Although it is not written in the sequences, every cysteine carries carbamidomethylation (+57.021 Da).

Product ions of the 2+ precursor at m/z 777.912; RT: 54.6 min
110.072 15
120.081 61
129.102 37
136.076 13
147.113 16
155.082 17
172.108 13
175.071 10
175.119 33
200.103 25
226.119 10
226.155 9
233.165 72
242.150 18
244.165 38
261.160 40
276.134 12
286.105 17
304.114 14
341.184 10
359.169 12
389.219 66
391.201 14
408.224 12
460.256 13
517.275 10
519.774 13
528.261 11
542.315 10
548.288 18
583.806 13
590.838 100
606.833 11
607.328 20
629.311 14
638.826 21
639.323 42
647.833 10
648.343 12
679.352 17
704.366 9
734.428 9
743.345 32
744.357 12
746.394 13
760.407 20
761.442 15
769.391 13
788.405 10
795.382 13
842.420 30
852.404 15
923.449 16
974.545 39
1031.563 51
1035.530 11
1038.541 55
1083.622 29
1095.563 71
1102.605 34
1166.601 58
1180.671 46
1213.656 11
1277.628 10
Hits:
  FLQAGPVVNTHM[Oxidation]PK (prob. 99%)
Mods: oxidation on M12
Theoretical neutral mass: 1553.8024 Da
Matched intensity: 67%
Cleavages seen: 11 of 13
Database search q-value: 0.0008
Precursor neutral mass: 1553.809 Da
Specificity: one end was not made by the enzyme
Peak assignments:
  147.113 y1 +K
  244.165 y2 +P
  391.201 y3 +M[Oxidation]
  528.261 y4 +H
  629.311 y5 +T
  743.345 y6 +N
  842.420 y7 +V
  1038.541 y9 +PV
  519.774 y9++
  1095.563 y10 +G
  548.288 y10++
  1166.601 y11 +A
  583.806 y11++
  647.833 y12++ +Q
  261.160 b2 +FL
  389.219 b3 +Q
  460.256 b4 +A
  517.275 b5 +G
  129.102 y1-H2O
  226.155 y2-H2O
  679.352 y6-CH4SO
  974.545 y9-CH4SO
  1031.563 y10-CH4SO
  1102.605 y11-CH4SO
  1277.628 y12-NH3
  638.826 y12-H2O++
  639.323 y12-NH3++
  233.165 a2
  769.391 precursor-NH3++
  155.082 GP internal
  172.108 QA-CO internal
  200.103 QA internal
  226.119 AGP internal
  242.150 LQ internal
  648.343 PVVNTH internal
  110.072 immonium H
  120.081 immonium F

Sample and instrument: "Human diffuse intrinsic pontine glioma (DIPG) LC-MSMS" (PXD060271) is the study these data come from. Biological source: Homo sapiens. Whole cell lysates pulled down with anti-Flag affinity gel; eluates run on SDS-PAGE, Coomassie-stained, all bands excised and in-gel digested; LC-MS/MS on Q Exactive HF; proteins searched against human UniProt at 1% FDR. Experimental condition: material: cells; extract: anti-Flag immunoprecipitation. The peptides come from proteins digested with trypsin. The measurements used Q Exactive HF as the mass spectrometer and HCD for fragmentation.